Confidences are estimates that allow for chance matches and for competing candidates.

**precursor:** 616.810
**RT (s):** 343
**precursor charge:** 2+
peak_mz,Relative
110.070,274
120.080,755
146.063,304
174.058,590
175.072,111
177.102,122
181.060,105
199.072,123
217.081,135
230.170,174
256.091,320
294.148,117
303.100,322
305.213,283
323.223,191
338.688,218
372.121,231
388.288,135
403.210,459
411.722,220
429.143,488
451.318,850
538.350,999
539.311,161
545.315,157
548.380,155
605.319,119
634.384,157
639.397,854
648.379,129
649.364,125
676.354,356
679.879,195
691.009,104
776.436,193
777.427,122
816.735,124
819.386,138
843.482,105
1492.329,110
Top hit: [Acetyl]-MESGFTSK[TMTpro]
Chance of being right: 0.99
Calculated mass: 1231.6079 Da
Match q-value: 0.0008
Ion assignments:
* 120.080 = F immonium
* 146.063 = a1+
* 174.058 = b1+
* 199.072 = internal-ES-H2O
* 217.081 = internal-ES
* 303.100 = b2+
* 305.213 = whole tag
* 372.121 = b3-H2O+
* 429.143 = b4-H2O+
* 451.318 = y1+
* 538.350 = y2+
* 639.397 = y3+
* 843.482 = y5+

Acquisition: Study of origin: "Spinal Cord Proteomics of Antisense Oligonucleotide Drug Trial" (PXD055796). Sampled organism(s): Homo sapiens. Conditions of this sample: run type: fraction series; material: spinal cord tissue; extract: high-pH reversed-phase peptide fraction; fraction: 55. Enzyme used for proteolysis: trypsin. Fragmentation by HCD; spectra measured on Orbitrap Astral.